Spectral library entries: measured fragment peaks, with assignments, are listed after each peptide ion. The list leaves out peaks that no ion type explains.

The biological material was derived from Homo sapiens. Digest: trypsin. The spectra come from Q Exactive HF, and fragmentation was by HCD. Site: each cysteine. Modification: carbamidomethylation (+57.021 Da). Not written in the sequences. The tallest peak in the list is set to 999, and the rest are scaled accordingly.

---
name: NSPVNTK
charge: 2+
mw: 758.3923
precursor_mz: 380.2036
moz: [129.102,130.087,147.113,174.088,202.082,279.666,362.203,461.276,558.326]
I: [999,295,494,365,184,225,223,194,512]
annotation: ["y(1)-H2O","y(1)-NH3","y(1)","a(2)","b(2)","y(5)++","y(3)","y(4)","y(5)"]
P(correct): 98%